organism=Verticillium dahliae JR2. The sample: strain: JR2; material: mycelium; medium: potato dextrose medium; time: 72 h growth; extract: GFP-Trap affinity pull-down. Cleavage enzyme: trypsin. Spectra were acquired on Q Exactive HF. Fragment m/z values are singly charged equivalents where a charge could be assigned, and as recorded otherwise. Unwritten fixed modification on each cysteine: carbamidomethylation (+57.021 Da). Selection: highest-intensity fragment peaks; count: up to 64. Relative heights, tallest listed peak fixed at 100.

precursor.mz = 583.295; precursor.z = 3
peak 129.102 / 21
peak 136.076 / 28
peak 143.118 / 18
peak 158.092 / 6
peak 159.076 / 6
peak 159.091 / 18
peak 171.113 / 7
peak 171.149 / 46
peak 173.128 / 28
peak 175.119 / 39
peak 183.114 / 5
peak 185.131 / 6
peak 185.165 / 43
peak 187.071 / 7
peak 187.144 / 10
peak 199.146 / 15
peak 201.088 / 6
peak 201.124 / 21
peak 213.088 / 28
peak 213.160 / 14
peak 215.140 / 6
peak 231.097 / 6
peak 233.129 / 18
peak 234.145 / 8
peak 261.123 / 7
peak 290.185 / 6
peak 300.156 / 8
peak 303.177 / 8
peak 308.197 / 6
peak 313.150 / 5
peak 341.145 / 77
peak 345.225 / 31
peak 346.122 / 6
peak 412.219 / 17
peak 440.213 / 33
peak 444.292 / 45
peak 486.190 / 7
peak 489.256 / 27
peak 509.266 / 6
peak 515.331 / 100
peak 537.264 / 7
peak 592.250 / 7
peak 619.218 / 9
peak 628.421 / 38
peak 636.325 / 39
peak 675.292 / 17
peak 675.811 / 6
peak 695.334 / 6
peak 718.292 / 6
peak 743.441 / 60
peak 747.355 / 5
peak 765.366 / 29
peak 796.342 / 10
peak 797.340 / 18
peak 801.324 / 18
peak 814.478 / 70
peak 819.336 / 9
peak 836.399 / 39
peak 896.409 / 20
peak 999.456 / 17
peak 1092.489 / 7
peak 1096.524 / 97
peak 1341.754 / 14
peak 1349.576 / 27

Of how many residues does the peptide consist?
Residue count: 14.

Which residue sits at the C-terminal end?
R = arginine.

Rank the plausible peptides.
LVPDQVPYAEFWQR
Match confidence: probable, 90%

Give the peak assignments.
136.076 imm(Y) | 158.092 y1-NH3 | 159.091 imm(W) | 175.119 y1 | 185.165 a2 | 213.160 b2 | 303.177 y2 | 341.145 int PDQ | 440.213 int VPDQ | 489.256 y3 | 537.264 int PDQVP | 636.325 y4 | 747.355 y5-H2O | 765.366 y5 | 836.399 y6 | 999.456 y7 | 1096.524 y8

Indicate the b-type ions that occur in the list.
b2.